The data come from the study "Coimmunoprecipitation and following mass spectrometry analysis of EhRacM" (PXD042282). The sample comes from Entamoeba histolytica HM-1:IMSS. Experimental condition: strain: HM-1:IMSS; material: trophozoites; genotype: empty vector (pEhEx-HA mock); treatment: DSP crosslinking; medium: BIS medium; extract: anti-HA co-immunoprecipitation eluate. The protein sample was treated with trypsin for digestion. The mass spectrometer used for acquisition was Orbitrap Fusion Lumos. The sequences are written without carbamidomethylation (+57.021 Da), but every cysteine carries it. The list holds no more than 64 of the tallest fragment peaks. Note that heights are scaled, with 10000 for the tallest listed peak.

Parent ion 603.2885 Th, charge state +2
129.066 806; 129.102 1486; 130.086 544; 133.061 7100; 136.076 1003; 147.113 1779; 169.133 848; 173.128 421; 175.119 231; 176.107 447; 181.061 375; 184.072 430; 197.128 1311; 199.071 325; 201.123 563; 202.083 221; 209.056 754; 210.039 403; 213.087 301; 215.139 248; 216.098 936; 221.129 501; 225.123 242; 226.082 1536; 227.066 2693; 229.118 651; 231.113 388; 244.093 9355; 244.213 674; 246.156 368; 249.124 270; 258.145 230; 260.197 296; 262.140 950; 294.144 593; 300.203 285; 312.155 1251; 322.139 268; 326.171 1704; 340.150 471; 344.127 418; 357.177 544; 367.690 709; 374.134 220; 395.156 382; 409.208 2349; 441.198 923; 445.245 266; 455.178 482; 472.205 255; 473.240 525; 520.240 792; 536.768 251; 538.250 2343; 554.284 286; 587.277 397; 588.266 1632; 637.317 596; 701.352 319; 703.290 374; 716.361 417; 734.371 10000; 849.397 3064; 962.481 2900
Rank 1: DQLDPVEFDK (99%)
Formula: C53H80N12O20
Theoretical neutral mass: 1204.5612 Da
Share of listed intensity explained: 73%
Bonds covered: 8 of 9
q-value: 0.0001
Ions assigned:
  147.11 y(1)+
  262.14 y(2)+
  409.21 y(3)+
  538.25 y(4)+
  637.32 y(5)+
  734.37 y(6)+
  367.69 y(6)++
  849.40 y(7)+
  962.48 y(8)+
  244.09 b(2)+
  357.18 b(3)+
  472.21 b(4)+
  129.10 y(1)-H2O+
  130.09 y(1)-NH3+
  520.24 y(4)-H2O+
  716.36 y(6)-H2O+
  536.77 y(9)-H2O++
  226.08 b(2)-H2O+
  227.07 b(2)-NH3+
  340.15 b(3)-NH3+
  455.18 b(4)-NH3+
  216.10 a(2)+
  169.13 internal PV-CO
  197.13 internal PV
  201.12 internal LD-CO
  213.09 internal DP
  229.12 internal LD
  312.16 internal DPV
  326.17 internal LDP
  441.20 internal DPVE
  473.24 internal PVEF
  588.27 internal PVEFD